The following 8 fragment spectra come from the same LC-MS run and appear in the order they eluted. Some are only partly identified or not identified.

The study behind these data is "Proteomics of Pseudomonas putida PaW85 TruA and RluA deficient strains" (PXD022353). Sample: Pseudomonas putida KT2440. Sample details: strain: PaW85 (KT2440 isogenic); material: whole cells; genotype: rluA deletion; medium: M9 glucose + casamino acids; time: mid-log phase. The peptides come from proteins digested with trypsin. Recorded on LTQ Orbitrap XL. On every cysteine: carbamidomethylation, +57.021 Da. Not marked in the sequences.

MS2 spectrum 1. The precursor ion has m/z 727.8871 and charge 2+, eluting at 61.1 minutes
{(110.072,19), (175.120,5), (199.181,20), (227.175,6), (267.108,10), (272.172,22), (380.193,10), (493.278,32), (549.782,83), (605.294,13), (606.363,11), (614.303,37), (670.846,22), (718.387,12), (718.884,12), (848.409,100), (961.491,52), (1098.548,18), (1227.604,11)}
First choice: ILEHLSEEEKAR with an M+1 precursor - fair; ILEHLTDEEKAR with an M+1 precursor - speculative
Fragment assignments (best match): {"y1": 175.12, "y7": 848.41, "y8": 961.49, "y9": 1098.55, "y9^2": 549.78, "y10": 1227.60, "y10^2": 614.30, "y11^2": 670.85, "b2": 227.18, "b4": 493.28, "b5": 606.36, "y10-H2O^2": 605.29, "a2": 199.18, "parent-H2O^2": 718.39, "parent-NH3^2": 718.88, "internal-EH": 267.11, "internal-LEH": 380.19, "immonium H": 110.07}

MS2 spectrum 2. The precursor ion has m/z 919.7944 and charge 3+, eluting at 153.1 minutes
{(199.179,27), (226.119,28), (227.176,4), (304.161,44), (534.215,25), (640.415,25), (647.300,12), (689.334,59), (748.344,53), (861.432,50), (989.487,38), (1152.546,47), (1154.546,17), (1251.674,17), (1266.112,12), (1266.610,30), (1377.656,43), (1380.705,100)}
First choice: ILSAVRPN[+0.9840]GLNDEPQYQLTIDDER - fair; ILSAVRPNGLN[+0.9840]DEPQYQLTIDDER - speculative
Source protein: Probable efflux pump membrane transporter TtgB (ttgB, Q88N31)
Position in protein: 710-733
Taxon: Pseudomonas putida
Fragment assignments (best match): {"y2": 304.16, "y4": 534.22, "y5": 647.30, "y6": 748.34, "y7": 861.43, "y8": 989.49, "y9": 1152.55, "y11": 1377.66, "y11^2": 689.33, "y22^2": 1266.11, "b2": 227.18, "b6": 640.42, "b12": 1251.67, "b13": 1380.71, "a2": 199.18, "internal-PQ": 226.12, "y22^2 13C": 1266.61}

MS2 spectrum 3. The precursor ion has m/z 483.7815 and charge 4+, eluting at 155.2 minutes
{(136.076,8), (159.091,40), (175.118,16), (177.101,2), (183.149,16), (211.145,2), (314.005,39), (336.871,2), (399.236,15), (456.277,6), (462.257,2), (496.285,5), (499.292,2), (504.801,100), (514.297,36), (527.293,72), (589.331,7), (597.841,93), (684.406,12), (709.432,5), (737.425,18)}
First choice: RLEQPIWPAERLPGLR with an M+1 precursor - good
Share of listed intensity explained: 80%
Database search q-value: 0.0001
Source protein: Alpha-2-macroglobulin (yfhM, Q88QC4)
Position in protein: 597-612
Taxon: Pseudomonas putida
Residues whose order the peaks leave open: R1-E3, P5-I6, A9-L15
Fragment assignments: {"y1": 175.12, "y8^2": 456.28, "y9^2": 504.80, "y9^3": 336.87, "y10^2": 597.84, "b3": 399.24, "b4": 527.29, "b6": 737.43, "b7^2": 462.26, "y9-NH3^2": 496.29, "y10-NH3^2": 589.33, "a6": 709.43, "internal-PI-CO": 183.15, "internal-PI": 211.15, "immonium W": 159.09}

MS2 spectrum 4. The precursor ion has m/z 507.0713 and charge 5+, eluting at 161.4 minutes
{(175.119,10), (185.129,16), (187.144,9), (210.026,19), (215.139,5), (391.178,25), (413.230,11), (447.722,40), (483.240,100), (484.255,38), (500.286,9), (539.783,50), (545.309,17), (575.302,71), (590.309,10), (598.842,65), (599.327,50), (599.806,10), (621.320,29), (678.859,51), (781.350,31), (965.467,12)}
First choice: LTQKPQIDASDALAIALCHAHTR with an M+1 precursor - good
Share of listed intensity explained: 67%
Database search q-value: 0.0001
Source protein: Crossover junction endodeoxyribonuclease RuvC (ruvC, Q88NJ2)
Position in protein: 132-154
Taxon: Pseudomonas putida
Residues whose order the peaks leave open: L1-T2, Q3-L13, H21-T22
Fragment assignments: {"y1": 175.12, "y3": 413.23, "y4": 484.26, "y5": 621.32, "y6": 781.35, "y6^2": 391.18, "y7^2": 447.72, "y8": 965.47, "y8^2": 483.24, "y9^2": 539.78, "y10^2": 575.30, "b2": 215.14, "b11-H2O^2": 590.31, "a2": 187.14, "internal-AL": 185.13}

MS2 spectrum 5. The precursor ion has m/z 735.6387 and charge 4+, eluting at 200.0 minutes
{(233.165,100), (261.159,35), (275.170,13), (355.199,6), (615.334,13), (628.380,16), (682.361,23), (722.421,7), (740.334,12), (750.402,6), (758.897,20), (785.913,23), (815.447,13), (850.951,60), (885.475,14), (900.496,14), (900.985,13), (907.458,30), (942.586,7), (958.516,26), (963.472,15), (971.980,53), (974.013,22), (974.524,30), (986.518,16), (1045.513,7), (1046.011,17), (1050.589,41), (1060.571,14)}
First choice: VATTPAFMTAFVAINSQHPPLDKPEVR with an M+2 precursor - good
Share of listed intensity explained: 29%
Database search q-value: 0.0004
Source protein: Periplasmic dipeptide transport protein (dppA-IV, Q88C98)
Position in protein: 277-303
Taxon: Pseudomonas putida
Residues whose order the peaks leave open: V1-A10, N15-H18, P19-D22, K23-R27
Fragment assignments: {"y5": 628.38, "y9": 1050.59, "y13^2": 758.90, "y14^2": 815.45, "y15^2": 850.95, "y16^2": 900.50, "y17^2": 974.01, "b4-H2O": 355.20}

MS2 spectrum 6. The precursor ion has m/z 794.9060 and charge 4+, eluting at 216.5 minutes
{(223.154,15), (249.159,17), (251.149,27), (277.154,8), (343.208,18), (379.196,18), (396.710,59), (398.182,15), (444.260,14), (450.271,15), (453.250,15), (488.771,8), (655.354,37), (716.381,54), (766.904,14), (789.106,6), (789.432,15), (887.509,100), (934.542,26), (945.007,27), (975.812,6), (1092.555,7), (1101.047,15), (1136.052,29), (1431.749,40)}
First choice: HLAGIYHLAASGETSWHGFAQFVLAHAQR with an M+1 precursor - tentative
Fragment assignments: {"y21^2": 1136.05, "y27^3": 975.81, "b2": 251.15, "b6": 655.35, "b7^2": 396.71, "b8^2": 453.25, "b9^2": 488.77, "a2": 223.15}

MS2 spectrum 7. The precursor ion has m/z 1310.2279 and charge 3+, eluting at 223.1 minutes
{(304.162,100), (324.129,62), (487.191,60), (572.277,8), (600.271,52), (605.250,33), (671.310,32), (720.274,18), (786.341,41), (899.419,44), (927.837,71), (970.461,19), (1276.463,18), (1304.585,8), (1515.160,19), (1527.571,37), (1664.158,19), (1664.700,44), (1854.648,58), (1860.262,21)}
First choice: AHDYIADLADQLNLIEYN[+0.9840]PDDGGHYYDDDEGDER with an M+1 precursor - tentative; AHDYIADLADQLNLIEYNPDDGGHYYDDDEGDER with an M+2 precursor - speculative; AHDYIADLADQLN[+0.9840]LIEYNPDDGGHYYDDDEGDER with an M+1 precursor - speculative
Source protein: Uncharacterized protein (PP_0641, Q88Q57)
Position in protein: 68-101
Taxon: Pseudomonas putida
Fragment assignments (best match): {"y2": 304.16, "y5": 605.25, "y6": 720.27, "y10": 1276.46, "y13": 1527.57, "y16": 1854.65, "y16^2": 927.84, "y29^2": 1664.70, "y32^2": 1860.26, "b3": 324.13, "b4": 487.19, "b5": 600.27, "b6": 671.31, "b7": 786.34, "b8": 899.42, "b9": 970.46, "a5": 572.28}

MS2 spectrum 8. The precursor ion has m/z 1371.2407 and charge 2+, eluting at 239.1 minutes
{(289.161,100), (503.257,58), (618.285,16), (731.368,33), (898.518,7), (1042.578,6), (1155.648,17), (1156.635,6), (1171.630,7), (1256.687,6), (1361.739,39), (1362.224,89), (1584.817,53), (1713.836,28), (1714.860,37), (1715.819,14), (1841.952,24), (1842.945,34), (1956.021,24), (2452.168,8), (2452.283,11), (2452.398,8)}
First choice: VEKVTDILKEGQEVEVLVLDVDNR with an M+2 precursor - good
Share of listed intensity explained: 67%
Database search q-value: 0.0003
Source protein: Polyribonucleotide nucleotidyltransferase (pnp, Q88DW0)
Position in protein: 660-683
Taxon: Pseudomonas putida
Residues whose order the peaks leave open: V1-L8, G11-V14, V16-V18, V21-D22, N23-R24
Fragment assignments: {"y2": 289.16, "y4": 503.26, "y5": 618.29, "y6": 731.37, "y9": 1042.58, "y10": 1171.63, "y14": 1584.82, "y15": 1713.84, "y16": 1841.95, "b8": 898.52, "b10": 1155.65, "parent-NH3^2": 1361.74, "y16 13C": 1842.95}